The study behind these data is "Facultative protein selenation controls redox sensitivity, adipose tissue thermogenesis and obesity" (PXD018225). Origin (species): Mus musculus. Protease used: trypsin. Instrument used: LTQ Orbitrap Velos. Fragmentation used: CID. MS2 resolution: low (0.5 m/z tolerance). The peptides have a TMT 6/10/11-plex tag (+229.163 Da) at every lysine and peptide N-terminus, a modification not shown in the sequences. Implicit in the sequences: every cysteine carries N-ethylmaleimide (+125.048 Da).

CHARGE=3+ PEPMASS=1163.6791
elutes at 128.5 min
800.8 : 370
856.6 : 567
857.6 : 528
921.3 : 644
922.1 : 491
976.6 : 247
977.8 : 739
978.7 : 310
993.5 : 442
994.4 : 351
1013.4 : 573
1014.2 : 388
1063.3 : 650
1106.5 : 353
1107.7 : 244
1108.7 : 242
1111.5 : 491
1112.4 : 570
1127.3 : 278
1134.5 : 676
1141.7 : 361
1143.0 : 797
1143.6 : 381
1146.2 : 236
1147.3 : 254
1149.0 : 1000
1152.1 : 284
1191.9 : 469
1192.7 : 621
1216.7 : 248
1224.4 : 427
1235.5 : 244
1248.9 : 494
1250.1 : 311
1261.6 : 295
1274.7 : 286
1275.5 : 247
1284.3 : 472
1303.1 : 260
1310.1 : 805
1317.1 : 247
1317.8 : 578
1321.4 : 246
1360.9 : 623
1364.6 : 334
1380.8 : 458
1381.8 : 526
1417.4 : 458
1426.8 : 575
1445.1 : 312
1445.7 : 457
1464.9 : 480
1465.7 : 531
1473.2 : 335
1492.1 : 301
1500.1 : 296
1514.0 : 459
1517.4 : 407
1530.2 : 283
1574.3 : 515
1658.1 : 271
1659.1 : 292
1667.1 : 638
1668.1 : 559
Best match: IISLLSGKEEAIQLAVEELHQQHSK picked at isotope +1
Est. probability: 0.70
Also possible: IISLLSGKEEAIQ[Deamidated]LAVEELHQQHSK (prob. 0.10)
Observed mass: 3488.015 Da (M+1 peak)
Peaks accounted for, assuming the first: 800.8 [b11 2+], 856.6 [y5 or b6], 921.3 [b13 2+], 976.6 [y6-NH3 or y22-H2O 3+], 977.8 [b14 2+], 993.5 [y6], 994.4 [y6 M+1], 1013.4 [b15 2+], 1106.5 [y7], 1107.7 [y7 M+1], 1127.3 [b17 2+], 1191.9 [b18 2+], 1235.5 [y8], 1317.1 [y19 2+ or b20 2+], 1364.6 [y9], 1380.8 [b21 2+], 1445.1 [b22 2+], 1473.2 [y22 2+]